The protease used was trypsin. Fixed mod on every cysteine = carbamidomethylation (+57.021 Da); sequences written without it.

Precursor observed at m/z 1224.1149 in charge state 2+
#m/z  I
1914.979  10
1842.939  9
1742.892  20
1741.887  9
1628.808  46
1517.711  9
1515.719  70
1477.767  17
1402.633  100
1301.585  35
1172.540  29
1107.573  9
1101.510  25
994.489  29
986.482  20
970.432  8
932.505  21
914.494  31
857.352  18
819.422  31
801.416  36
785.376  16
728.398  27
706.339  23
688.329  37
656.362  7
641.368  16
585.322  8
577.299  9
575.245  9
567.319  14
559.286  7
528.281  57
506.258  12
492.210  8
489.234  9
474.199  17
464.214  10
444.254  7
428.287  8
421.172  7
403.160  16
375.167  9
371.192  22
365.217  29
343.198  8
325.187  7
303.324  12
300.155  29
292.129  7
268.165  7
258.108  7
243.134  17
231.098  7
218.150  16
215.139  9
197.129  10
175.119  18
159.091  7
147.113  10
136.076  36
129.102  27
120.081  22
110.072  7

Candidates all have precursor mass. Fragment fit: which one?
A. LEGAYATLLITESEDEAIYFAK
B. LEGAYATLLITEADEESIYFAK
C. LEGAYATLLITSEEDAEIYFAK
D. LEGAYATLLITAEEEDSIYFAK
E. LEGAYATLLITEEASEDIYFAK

(B)

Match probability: 0.99
Ions assigned:
m/z 120.081: imm. F
m/z 129.102: y1-H2O
m/z 136.076: imm. Y
m/z 147.113: y1
m/z 215.139: a2
m/z 218.150: y2
m/z 231.098: internal TE
m/z 243.134: b2
m/z 258.108: internal EGA
m/z 292.129: internal GAY
m/z 300.155: b3
m/z 343.198: a4
m/z 365.217: y3
m/z 371.192: b4
m/z 421.172: internal EGAY
m/z 528.281: y4
m/z 641.368: y5
m/z 688.329: b7-H2O
m/z 706.339: b7
m/z 728.398: y6
m/z 801.416: b8-H2O
m/z 819.422: b8
m/z 914.494: b9-H2O
m/z 932.505: b9
m/z 986.482: y8
m/z 1101.510: y9
m/z 1172.540: y10
m/z 1301.585: y11
m/z 1402.633: y12
m/z 1515.719: y13
m/z 1628.808: y14
m/z 1741.887: y15
m/z 1842.939: y16